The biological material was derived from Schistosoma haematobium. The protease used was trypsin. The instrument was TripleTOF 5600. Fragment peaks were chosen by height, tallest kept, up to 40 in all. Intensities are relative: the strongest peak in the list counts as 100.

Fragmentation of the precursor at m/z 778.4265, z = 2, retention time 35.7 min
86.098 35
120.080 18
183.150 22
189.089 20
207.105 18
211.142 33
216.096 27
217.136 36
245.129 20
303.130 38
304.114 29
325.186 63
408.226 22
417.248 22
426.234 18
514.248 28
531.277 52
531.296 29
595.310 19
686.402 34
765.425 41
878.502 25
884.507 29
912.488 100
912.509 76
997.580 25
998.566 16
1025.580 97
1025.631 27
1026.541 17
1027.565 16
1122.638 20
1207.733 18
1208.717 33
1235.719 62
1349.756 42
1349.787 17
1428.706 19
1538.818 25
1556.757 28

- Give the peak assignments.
  912.49 b8 | 1025.58 b9 | 325.19 PLN internal | 1235.72 b11 | 531.28 y5 | 1349.76 b12 | 303.13 y3-H2O | 217.14 a2 | 86.10 imm(L/I) | 686.40 b6 | 211.14 IP internal | 304.11 y3-NH3 | 514.25 y5-NH3 | 216.10 NT internal | 997.58 a9 | 183.15 IP-CO internal | 1122.64 b10 | 189.09 y2-H2O | 245.13 b2 | 426.23 PLNT internal | 120.08 imm(F) | 1026.54 y9

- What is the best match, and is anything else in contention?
  1. FPTAIRPEIPLNTS (0.99)

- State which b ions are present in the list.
  b2, b6, b8, b9, b10, b11 and b12.

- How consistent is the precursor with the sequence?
  Against the calculated m/z of 778.4276, the error is -1.4 ppm.

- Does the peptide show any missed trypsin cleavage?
  Missed sites: 0.